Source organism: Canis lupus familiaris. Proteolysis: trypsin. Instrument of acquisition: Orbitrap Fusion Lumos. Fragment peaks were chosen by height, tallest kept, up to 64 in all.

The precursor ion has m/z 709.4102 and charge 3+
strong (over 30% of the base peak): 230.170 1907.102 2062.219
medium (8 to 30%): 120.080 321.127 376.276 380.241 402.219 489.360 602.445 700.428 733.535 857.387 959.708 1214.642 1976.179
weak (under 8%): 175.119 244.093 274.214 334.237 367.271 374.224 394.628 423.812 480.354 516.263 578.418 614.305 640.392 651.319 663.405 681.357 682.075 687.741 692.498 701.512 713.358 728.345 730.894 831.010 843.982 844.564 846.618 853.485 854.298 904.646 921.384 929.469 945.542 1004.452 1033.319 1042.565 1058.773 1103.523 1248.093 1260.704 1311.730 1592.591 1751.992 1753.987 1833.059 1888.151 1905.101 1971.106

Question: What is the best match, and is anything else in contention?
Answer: (+229.16)-GDM(+15.99)ENEFVLIK(+229.16)K(+229.16)
Posterior probability: 0.99

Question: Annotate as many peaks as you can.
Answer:
mz,ion
120.080,immonium F
230.170,tag ion
367.271,y2²⁺
374.224,a2
376.276,y1
402.219,b2
423.812,y3²⁺
480.354,y4²⁺
728.345,b5-CH4SO
733.535,y2
846.618,y3
857.387,b6-CH4SO
921.384,b6
959.708,y4
1004.452,b7-CH4SO
1058.773,y5
1103.523,b8-CH4SO